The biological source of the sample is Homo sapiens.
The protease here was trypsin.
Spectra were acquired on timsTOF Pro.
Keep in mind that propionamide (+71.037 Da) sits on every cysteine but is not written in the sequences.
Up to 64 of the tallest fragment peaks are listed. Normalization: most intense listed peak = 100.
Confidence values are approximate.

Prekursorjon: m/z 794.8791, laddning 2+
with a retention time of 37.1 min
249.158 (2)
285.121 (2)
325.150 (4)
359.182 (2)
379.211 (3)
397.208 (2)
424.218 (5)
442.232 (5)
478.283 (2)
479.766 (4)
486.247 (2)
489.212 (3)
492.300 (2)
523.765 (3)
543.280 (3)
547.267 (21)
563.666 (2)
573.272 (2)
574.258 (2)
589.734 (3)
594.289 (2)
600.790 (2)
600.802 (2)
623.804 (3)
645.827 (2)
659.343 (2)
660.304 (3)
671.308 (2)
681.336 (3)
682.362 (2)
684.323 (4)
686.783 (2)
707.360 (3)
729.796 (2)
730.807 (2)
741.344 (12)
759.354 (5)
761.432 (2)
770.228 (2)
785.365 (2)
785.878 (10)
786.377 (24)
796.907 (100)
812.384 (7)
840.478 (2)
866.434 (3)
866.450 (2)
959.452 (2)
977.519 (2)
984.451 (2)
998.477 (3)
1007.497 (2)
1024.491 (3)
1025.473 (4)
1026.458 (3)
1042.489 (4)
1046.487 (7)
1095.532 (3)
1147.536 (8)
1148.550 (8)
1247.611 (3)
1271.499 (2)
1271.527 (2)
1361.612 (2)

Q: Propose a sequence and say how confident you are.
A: QVDVTSFAGHPCTR, probability 99%

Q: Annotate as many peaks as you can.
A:
p-NH3²⁺ 786.377
y4 547.267
y6 741.344
p-H2O²⁺ 785.878
y10+i 1148.550
y10 1147.536
y9 1046.487
y7 812.384
b4 442.232
b4-H2O 424.218
b7-H2O 759.354
y5 684.323
b10 1042.489
b3-H2O 325.150
b10-NH3 1025.473
b5 543.280
y11²⁺ 623.804
b10-H2O 1024.491
y8 959.452
y12 1361.612
y10²⁺ 574.258